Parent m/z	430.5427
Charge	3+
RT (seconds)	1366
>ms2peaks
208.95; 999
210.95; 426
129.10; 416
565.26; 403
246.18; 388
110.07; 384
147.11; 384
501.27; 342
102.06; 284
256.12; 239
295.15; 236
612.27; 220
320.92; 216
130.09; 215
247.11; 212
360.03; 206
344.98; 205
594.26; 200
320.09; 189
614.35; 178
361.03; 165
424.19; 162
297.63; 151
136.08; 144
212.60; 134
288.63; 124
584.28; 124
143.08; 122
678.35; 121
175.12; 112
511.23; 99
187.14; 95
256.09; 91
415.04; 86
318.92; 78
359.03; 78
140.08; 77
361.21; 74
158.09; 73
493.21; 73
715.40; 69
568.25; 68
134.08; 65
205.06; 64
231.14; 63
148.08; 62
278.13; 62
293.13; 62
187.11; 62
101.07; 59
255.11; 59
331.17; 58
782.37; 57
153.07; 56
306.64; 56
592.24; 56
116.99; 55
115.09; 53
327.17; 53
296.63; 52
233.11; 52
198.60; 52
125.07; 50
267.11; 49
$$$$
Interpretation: R(cit)HESTLGM(ox)DVK
Posterior probability: 75%
Precursor neutral mass: 1288.606 Da
Fragment annotation:
E immonium: 102.06
H immonium: 110.07
y1-18: 129.10
y1-17: 130.09
y1: 147.11
b2(2+): 148.08
b3(2+): 212.60
y2: 246.18
b4-18(2+): 247.11
b4(2+): 256.12
b2-17: 278.13
b2: 295.15
b5-18(2+): 297.63
b5(2+): 306.64
int GM(ox)D: 320.09
y3: 361.21
b3: 424.19
b4-18: 493.21
y5-64: 501.27
b4: 511.23
y5: 565.26
a5: 584.28
b5-18: 594.26
b5: 612.27
y6-64: 614.35
y6: 678.35
y7-64: 715.40
b7: 782.37

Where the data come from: The sample material stems from Drosophila melanogaster. The enzyme used for digestion was trypsin. The peptide ions were fragmented by HCD; the mass spectrometer was Q Exactive.